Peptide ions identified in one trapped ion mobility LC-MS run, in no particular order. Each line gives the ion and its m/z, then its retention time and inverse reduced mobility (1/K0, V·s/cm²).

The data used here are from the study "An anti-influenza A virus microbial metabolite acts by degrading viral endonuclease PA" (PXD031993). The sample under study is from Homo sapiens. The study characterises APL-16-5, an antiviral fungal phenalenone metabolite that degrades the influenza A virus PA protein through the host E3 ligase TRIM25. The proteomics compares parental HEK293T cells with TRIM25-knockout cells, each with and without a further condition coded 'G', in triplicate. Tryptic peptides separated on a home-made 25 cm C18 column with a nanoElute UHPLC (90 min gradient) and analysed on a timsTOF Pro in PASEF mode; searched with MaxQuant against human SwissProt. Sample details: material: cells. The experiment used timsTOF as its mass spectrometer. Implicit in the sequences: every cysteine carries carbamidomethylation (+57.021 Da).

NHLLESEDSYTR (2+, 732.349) RT 17.6 min; 1/K0 = 1.009
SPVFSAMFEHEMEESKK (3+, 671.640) RT 48.2 min; 1/K0 = 0.917
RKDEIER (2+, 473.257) RT 2.9 min; 1/K0 = 0.822
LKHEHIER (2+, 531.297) RT 3.9 min; 1/K0 = 0.870
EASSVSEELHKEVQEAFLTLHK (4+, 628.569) RT 66.6 min; 1/K0 = 0.878
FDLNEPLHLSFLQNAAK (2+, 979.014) RT 74.2 min; 1/K0 = 1.164
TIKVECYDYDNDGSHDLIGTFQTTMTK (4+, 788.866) RT 56.3 min; 1/K0 = 0.988
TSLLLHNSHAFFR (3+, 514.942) RT 37.6 min; 1/K0 = 0.818
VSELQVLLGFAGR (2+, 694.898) RT 82.8 min; 1/K0 = 0.950
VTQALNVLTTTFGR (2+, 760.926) RT 64.4 min; 1/K0 = 1.047
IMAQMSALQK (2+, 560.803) RT 30.1 min; 1/K0 = 0.883
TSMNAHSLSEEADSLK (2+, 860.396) RT 30.3 min; 1/K0 = 1.142
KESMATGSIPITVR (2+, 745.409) RT 33.9 min; 1/K0 = 1.027
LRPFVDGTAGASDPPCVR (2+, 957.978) RT 35.1 min; 1/K0 = 1.159
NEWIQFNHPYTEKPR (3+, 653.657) RT 35.0 min; 1/K0 = 0.895
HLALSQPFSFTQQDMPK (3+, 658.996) RT 56.2 min; 1/K0 = 0.860
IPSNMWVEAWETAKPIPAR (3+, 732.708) RT 69.8 min; 1/K0 = 0.955
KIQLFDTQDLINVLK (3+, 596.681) RT 79.2 min; 1/K0 = 0.862
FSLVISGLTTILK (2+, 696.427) RT 85.5 min; 1/K0 = 0.992
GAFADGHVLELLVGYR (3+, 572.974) RT 76.3 min; 1/K0 = 0.871
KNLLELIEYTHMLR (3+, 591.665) RT 71.0 min; 1/K0 = 0.882
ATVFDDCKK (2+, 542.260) RT 10.0 min; 1/K0 = 0.885
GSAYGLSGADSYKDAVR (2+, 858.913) RT 27.9 min; 1/K0 = 1.174
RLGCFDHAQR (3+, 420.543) RT 8.4 min; 1/K0 = 0.783
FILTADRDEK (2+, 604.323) RT 23.2 min; 1/K0 = 0.963
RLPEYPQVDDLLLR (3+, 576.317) RT 62.9 min; 1/K0 = 0.812
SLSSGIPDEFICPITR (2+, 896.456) RT 68.2 min; 1/K0 = 1.088
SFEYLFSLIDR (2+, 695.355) RT 85.5 min; 1/K0 = 0.992
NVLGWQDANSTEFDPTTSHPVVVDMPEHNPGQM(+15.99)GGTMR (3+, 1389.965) RT 58.5 min; 1/K0 = 1.289
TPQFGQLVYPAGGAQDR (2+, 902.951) RT 50.0 min; 1/K0 = 1.098
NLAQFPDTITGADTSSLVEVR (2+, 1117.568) RT 68.8 min; 1/K0 = 1.257
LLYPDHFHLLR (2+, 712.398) RT 48.1 min; 1/K0 = 1.047
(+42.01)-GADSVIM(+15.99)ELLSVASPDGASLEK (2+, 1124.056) RT 75.3 min; 1/K0 = 1.327
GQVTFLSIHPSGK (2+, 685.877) RT 38.9 min; 1/K0 = 1.014
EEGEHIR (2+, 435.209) RT 6.8 min; 1/K0 = 0.782
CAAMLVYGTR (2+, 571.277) RT 33.4 min; 1/K0 = 0.884
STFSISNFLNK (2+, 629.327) RT 64.9 min; 1/K0 = 0.935
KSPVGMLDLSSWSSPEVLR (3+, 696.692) RT 71.9 min; 1/K0 = 0.877
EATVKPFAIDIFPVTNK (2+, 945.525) RT 70.5 min; 1/K0 = 1.178
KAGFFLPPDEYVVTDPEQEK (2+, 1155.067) RT 59.2 min; 1/K0 = 1.277
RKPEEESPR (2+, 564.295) RT 2.9 min; 1/K0 = 0.885
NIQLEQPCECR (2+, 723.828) RT 24.5 min; 1/K0 = 0.986
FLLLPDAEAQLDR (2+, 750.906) RT 71.1 min; 1/K0 = 1.029
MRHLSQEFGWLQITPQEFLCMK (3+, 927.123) RT 65.7 min; 1/K0 = 1.077
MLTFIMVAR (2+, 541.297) RT 67.2 min; 1/K0 = 0.868
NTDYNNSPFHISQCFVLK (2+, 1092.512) RT 60.1 min; 1/K0 = 1.295
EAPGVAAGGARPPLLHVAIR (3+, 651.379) RT 41.9 min; 1/K0 = 0.922
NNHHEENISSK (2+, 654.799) RT 1.7 min; 1/K0 = 0.968
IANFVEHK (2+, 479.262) RT 13.6 min; 1/K0 = 0.831